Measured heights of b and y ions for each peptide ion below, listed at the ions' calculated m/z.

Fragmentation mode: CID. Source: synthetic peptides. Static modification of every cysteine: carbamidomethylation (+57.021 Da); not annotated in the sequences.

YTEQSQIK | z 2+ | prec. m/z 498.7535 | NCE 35
147.113 | 38 [y1]
238.147 | 25 [y4^2]
260.197 | 76 [y2]
265.118 | 329 [b2]
366.698 | 25 [y6^2]
388.255 | 63 [y3]
394.161 | 51 [b3]
417.222 | 278 [y7^2]
475.287 | 278 [y4]
522.219 | 63 [b4]
603.346 | 266 [y5]
609.251 | 25 [b5]
732.389 | 999 [y6]
737.310 | 38 [b6]
833.436 | 202 [y7]
850.394 | 89 [b7]

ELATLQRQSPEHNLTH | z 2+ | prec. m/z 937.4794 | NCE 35
370.208 | 48 [y3]
484.251 | 113 [y4]
621.310 | 258 [y5]
656.361 | 48 [b6]
673.832 | 97 [y11^2]
695.857 | 177 [b12^2]
730.374 | 129 [y12^2]
750.353 | 48 [y6]
752.879 | 435 [b13^2]
780.898 | 210 [y13^2]
809.421 | 999 [b14^2]
812.462 | 177 [b7]
816.416 | 242 [y14^2]
847.406 | 532 [y7]
859.945 | 967 [b15^2]
872.958 | 97 [y15^2]
940.521 | 64 [b8]
1027.553 | 693 [b9]
1062.496 | 64 [y9]
1218.597 | 145 [y10]
1253.648 | 580 [b11]
1346.656 | 32 [y11]
1390.707 | 226 [b12]
1504.750 | 97 [b13]
1617.834 | 129 [b14]
1718.882 | 32 [b15]

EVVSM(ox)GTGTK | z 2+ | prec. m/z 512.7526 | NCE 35
229.118 | 133 [b2]
305.182 | 166 [y3]
328.187 | 67 [b3]
349.163 | 233 [y7^2]
398.697 | 733 [y8^2]
406.230 | 67 [y4]
448.231 | 33 [y9^2]
463.251 | 566 [y5]
610.286 | 200 [y6]
697.319 | 999 [y7]
796.387 | 366 [y8]
878.392 | 67 [b9]

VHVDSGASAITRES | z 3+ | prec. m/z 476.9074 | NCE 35
168.605 | 10 [b3^2]
235.092 | 60 [y2]
237.135 | 30 [b2]
269.635 | 20 [b5^2]
303.166 | 190 [y5^2]
333.664 | 30 [b7^2]
338.685 | 120 [y6^2]
377.180 | 110 [b8^2]
382.201 | 130 [y7^2]
391.194 | 250 [y3]
412.698 | 509 [b9^2]
446.230 | 50 [y9^2]
451.230 | 40 [b4]
469.241 | 330 [b10^2]
492.241 | 909 [y4]
519.764 | 400 [b11^2]
538.262 | 20 [b5]
595.283 | 20 [b6]
596.794 | 30 [y12^2]
597.815 | 480 [b12^2]
605.325 | 589 [y5]
662.336 | 999 [b13^2]
665.323 | 30 [y13^2]
666.321 | 130 [b7]
676.362 | 70 [y6]
753.353 | 80 [b8]
763.394 | 20 [y7]
824.390 | 250 [b9]

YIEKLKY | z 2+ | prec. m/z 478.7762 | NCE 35
182.081 | 180 [y1]
277.155 | 230 [b2]
310.176 | 60 [y2]
340.703 | 10 [y5^2]
388.239 | 140 [b6^2]
397.245 | 140 [y6^2]
406.197 | 50 [b3]
423.260 | 60 [y3]
534.292 | 50 [b4]
551.355 | 140 [y4]
647.376 | 140 [b5]
680.398 | 999 [y5]
775.471 | 200 [b6]
793.482 | 150 [y6]

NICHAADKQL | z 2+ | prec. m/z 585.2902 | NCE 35
228.134 | 70 [b2]
260.160 | 130 [y2]
388.255 | 310 [y3]
391.666 | 20 [b7^2]
455.714 | 120 [b8^2]
471.727 | 360 [y8^2]
503.282 | 120 [y4]
519.743 | 999 [b9^2]
525.224 | 140 [b4]
528.269 | 400 [y9^2]
574.320 | 120 [y5]
596.261 | 140 [b5]
645.357 | 170 [y6]
667.298 | 220 [b6]
782.416 | 719 [y7]
910.420 | 819 [b8]
942.446 | 310 [y8]

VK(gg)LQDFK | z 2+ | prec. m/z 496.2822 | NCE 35
147.113 | 30 [y1]
294.181 | 999 [y2]
325.679 | 20 [y5^2]
342.214 | 190 [b2]
409.208 | 120 [y3]
446.748 | 170 [y6^2]
455.298 | 120 [b3]
537.267 | 120 [y4]
583.356 | 50 [b4]
650.351 | 779 [y5]
698.383 | 909 [b5]
845.452 | 80 [b6]
892.489 | 40 [y6]

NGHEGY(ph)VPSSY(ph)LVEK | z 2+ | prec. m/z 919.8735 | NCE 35
276.155 | 10 [y2]
309.131 | 40 [b3]
375.224 | 70 [y3]
438.173 | 70 [b4]
453.204 | 20 [y7^2]
488.308 | 70 [y4]
495.195 | 40 [b5]
501.731 | 20 [y8^2]
511.192 | 10 [b9^2]
551.265 | 40 [y9^2]
554.708 | 20 [b10^2]
672.780 | 20 [y10^2]
676.223 | 70 [b11^2]
701.291 | 40 [y11^2]
731.338 | 70 [y5]
732.765 | 60 [b12^2]
738.224 | 240 [b6]
765.812 | 30 [y12^2]
782.299 | 40 [b13^2]
818.370 | 90 [y6]
834.341 | 999 [y13^2]
837.293 | 699 [b7]
846.821 | 130 [b14^2]
862.852 | 290 [y14^2]
905.402 | 40 [y7]
934.345 | 30 [b8]
1002.454 | 989 [y8]
1021.378 | 10 [b9]
1101.523 | 280 [y9]
1108.410 | 30 [b10]
1344.552 | 70 [y10]
1351.439 | 30 [b11]
1401.574 | 280 [y11]
1464.523 | 50 [b12]
1530.616 | 30 [y12]
1563.592 | 70 [b13]
1692.634 | 50 [b14]

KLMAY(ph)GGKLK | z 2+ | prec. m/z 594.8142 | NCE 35
242.186 | 140 [b2]
251.671 | 30 [y5^2]
260.197 | 80 [y2]
344.150 | 30 [b5^2]
372.661 | 20 [b6^2]
373.227 | 120 [b3]
388.292 | 20 [y3]
408.704 | 60 [y7^2]
444.264 | 100 [b4]
445.313 | 40 [y4]
465.219 | 80 [b8^2]
474.225 | 80 [y8^2]
502.335 | 999 [y5]
521.761 | 130 [b9^2]
530.767 | 490 [y9^2]
687.294 | 90 [b5]
744.315 | 40 [b6]
745.364 | 230 [y6]
801.336 | 60 [b7]
816.402 | 410 [y7]
929.431 | 410 [b8]
947.442 | 729 [y8]
1042.516 | 210 [b9]
1060.526 | 390 [y9]

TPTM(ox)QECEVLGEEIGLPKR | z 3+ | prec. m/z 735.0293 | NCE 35
285.690 | 30 [y5^2]
300.155 | 50 [b3]
303.214 | 30 [y2]
342.232 | 100 [y6^2]
400.267 | 470 [y3]
406.753 | 30 [y7^2]
447.191 | 60 [b4]
471.274 | 60 [y8^2]
499.785 | 250 [y9^2]
513.351 | 250 [y4]
556.327 | 230 [y10^2]
570.372 | 999 [y5]
575.249 | 30 [b5]
605.861 | 160 [y11^2]
670.383 | 140 [y12^2]
683.456 | 440 [y6]
704.292 | 270 [b6]
750.398 | 70 [y13^2]
812.499 | 210 [y7]
814.919 | 120 [y14^2]
864.323 | 30 [b7]
878.949 | 350 [y15^2]
941.541 | 150 [y8]
952.466 | 140 [y16^2]
993.365 | 500 [b8]
998.563 | 509 [y9]
1002.990 | 380 [y17^2]
1014.984 | 50 [b18^2]
1092.434 | 490 [b9]
1111.647 | 160 [y10]
1205.518 | 230 [b10]
1210.715 | 60 [y11]
1262.539 | 20 [b11]
1391.582 | 30 [b12]
1520.624 | 50 [b13]
1690.730 | 10 [b15]

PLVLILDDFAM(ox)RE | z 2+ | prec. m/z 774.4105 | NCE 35
304.162 | 80 [y2]
310.213 | 250 [b3]
423.297 | 440 [b4]
451.197 | 170 [y3]
522.234 | 190 [y4]
536.381 | 480 [b5]
563.266 | 10 [y9^2]
619.808 | 20 [y10^2]
649.465 | 380 [b6]
669.302 | 300 [y5]
700.884 | 809 [b12^2]
725.884 | 20 [y12^2]
764.492 | 130 [b7]
784.329 | 230 [y6]
879.519 | 140 [b8]
899.356 | 699 [y7]
1012.440 | 999 [y8]
1026.587 | 120 [b9]
1097.624 | 100 [b10]
1125.525 | 390 [y9]
1238.609 | 220 [y10]
1244.660 | 90 [b11]
1337.677 | 110 [y11]

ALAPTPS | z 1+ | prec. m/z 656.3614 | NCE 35
203.103 | 250 [y2]
256.166 | 20 [b3]
304.150 | 10 [y3]
401.203 | 999 [y4]
454.266 | 270 [b5]
472.240 | 190 [y5]
551.319 | 20 [b6]

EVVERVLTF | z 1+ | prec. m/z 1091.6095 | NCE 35
457.229 | 11 [b4]
613.330 | 449 [b5]
635.388 | 988 [y5]
712.399 | 146 [b6]
764.430 | 79 [y6]
825.483 | 213 [b7]
863.499 | 101 [y7]
926.531 | 696 [b8]
962.567 | 999 [y8]

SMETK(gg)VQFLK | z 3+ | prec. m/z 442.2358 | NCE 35
130.602 | 20 [y2^2]
147.113 | 90 [y1]
219.080 | 310 [b2]
260.197 | 70 [y2]
268.166 | 50 [y4^2]
317.700 | 90 [y5^2]
346.158 | 100 [b5^2]
348.122 | 120 [b3]
395.692 | 140 [b6^2]
407.265 | 320 [y3]
449.170 | 60 [b4]
459.721 | 70 [b7^2]
489.293 | 360 [y7^2]
533.255 | 50 [b8^2]
535.324 | 559 [y4]
553.814 | 999 [y8^2]
589.797 | 70 [b9^2]
619.334 | 160 [y9^2]
634.392 | 609 [y5]
691.308 | 70 [b5]
790.376 | 30 [b6]